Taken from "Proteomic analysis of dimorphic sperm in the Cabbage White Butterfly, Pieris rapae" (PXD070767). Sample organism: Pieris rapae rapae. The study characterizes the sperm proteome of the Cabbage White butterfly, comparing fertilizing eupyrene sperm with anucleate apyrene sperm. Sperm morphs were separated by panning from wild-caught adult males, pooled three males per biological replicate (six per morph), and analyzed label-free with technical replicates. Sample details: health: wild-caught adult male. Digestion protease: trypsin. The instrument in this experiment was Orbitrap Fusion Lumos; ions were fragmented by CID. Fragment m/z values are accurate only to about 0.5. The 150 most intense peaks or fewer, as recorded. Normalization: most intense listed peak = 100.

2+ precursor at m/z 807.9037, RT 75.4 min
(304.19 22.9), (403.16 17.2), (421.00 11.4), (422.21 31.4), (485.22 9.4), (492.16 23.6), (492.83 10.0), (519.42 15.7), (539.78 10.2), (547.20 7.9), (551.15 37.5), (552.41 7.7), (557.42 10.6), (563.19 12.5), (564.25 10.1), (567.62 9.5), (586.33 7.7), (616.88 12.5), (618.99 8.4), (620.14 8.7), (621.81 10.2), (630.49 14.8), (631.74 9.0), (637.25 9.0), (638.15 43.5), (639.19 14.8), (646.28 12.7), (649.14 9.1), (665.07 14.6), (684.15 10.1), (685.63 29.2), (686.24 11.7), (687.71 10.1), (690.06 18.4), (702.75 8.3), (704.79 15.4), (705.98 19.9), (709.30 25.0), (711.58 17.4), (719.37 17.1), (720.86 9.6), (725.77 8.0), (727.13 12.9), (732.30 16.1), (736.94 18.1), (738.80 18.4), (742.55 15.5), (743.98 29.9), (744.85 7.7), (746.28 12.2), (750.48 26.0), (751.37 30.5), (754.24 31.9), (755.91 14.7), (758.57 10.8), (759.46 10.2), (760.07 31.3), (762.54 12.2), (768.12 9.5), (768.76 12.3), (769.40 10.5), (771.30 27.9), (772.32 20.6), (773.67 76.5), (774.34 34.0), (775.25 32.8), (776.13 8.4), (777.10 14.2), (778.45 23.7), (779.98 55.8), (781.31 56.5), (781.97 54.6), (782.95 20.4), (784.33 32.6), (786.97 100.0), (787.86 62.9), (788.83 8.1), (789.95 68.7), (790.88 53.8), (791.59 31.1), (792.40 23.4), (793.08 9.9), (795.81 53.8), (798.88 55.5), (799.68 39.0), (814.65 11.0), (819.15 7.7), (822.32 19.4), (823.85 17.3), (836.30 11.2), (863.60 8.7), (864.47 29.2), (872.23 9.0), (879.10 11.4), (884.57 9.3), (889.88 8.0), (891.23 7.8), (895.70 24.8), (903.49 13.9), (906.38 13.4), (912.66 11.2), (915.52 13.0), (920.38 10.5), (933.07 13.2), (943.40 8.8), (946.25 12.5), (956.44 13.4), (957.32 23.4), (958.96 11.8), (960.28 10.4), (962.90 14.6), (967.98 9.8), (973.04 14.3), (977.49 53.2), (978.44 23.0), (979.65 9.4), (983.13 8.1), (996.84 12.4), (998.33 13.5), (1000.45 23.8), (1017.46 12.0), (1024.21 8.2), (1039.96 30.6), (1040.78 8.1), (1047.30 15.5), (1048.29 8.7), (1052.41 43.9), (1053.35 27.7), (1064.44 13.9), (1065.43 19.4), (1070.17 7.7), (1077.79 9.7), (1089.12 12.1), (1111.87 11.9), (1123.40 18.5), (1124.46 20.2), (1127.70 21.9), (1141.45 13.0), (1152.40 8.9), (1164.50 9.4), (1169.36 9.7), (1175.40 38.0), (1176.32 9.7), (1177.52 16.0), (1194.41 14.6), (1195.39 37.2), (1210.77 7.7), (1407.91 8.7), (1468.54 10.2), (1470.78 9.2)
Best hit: [+57.0215]-YTVAATEALSEFQK (prob. 70%); something unlisted (prob. 30%)
Annotation: precursor-H2O^2 at 798.88, b9 at 977.49, y9 at 1052.41, y5 at 638.15, b11-H2O at 1175.40, y4 at 551.15, y3 at 422.21, y6 at 751.37, y9 isotope at 1053.35, b4 at 492.16, b9 isotope at 978.44, y7 at 822.32, y10 at 1123.40, b3-H2O at 403.16, y5 isotope at 639.19, y11 at 1194.41, b10 at 1064.44, b6-H2O at 646.28, b5 at 563.19, b3 at 421.00, b13 at 1468.54, b11-H2O isotope at 1176.32